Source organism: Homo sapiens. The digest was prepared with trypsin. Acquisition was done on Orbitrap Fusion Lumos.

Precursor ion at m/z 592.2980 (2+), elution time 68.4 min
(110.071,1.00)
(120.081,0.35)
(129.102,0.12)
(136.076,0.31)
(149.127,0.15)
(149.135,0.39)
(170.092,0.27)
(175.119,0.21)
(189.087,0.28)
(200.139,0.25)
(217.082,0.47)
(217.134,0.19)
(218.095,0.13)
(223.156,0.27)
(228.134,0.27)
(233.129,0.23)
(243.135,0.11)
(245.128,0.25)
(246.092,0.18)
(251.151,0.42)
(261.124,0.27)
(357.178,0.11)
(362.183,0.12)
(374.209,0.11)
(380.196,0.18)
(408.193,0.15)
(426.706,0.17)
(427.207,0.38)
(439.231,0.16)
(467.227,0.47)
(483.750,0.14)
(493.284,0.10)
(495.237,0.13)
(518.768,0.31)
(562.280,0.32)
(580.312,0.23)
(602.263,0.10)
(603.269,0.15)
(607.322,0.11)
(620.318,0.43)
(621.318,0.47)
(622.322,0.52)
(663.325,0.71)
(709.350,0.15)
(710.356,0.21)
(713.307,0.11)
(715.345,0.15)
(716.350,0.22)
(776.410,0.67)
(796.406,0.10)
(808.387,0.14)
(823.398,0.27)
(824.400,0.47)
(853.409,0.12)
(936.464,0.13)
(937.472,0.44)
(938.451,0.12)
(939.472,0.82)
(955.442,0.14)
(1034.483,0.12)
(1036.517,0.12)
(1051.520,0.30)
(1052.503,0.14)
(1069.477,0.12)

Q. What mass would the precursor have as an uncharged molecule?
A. First m/z − 1.00728, then × 2: 1182.581 Da.

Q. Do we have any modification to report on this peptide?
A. None.

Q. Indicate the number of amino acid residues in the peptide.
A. It contains 10 residues.

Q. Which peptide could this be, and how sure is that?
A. FPYLTGQMAR
Chance of being right: 0.99

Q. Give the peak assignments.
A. [(939.472, "y8"), (663.325, "y6"), (776.410, "y7"), (622.322, "b5"), (120.081, "F immonium"), (562.280, "y5"), (518.768, "y9(2+)"), (136.076, "Y immonium"), (245.128, "b2"), (175.119, "y1"), (217.134, "a2"), (380.196, "a3"), (408.193, "b3"), (1036.517, "y9"), (938.451, "b8"), (374.209, "int. PYL")]